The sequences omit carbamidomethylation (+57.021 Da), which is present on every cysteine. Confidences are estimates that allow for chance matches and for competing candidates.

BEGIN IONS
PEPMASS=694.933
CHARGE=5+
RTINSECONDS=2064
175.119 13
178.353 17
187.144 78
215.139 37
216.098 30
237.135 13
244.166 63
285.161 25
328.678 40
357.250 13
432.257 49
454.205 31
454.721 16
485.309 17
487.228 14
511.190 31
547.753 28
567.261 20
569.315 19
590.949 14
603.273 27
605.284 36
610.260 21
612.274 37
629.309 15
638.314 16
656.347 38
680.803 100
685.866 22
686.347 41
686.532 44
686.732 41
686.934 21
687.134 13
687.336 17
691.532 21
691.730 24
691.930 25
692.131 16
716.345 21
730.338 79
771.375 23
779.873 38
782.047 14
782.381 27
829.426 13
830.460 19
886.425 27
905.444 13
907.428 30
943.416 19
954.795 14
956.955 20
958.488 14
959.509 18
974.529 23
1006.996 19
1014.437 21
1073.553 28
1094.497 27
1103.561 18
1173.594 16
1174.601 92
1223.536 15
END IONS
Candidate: [Carbamyl]-SENHVFADAIGHHIQNVVVHEGEHDSHGSIR
Assignment confidence: 0.75
Neutral mass: 3469.629 Da
Assigned peaks:
mz,ion
680.803,y12^2
730.338,y13^2
432.257,y4
328.678,y6^2
779.873,y14^2
656.347,y6
612.274,y11^2
605.284,b16^3
454.205,y12^3
511.190,b4
907.428,b16^2
547.753,y10^2
782.381,y21^3 13C
603.273,y11-18^2
1094.497,y10
886.425,y16^2
285.161,y5^2
691.930,prec-17^5 13C2
691.730,prec-17^5 13C
771.375,y7
691.532,prec-17^5
1014.437,b9
610.260,b5
956.955,b17^2
1006.996,y18^2
569.315,y5
454.721,y8^2
692.131,prec-17^5 13C3
1223.536,y11
782.047,y21^3
487.228,y13^3
905.444,y25^3
237.135,int(HV)
175.119,y1

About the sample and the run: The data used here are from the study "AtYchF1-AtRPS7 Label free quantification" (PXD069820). Biological source: Arabidopsis thaliana. The sample: material: whole seedlings; time: 11 days old. Protein cleavage by trypsin. The instrument was Orbitrap Fusion Lumos, and the fragmentation method was HCD.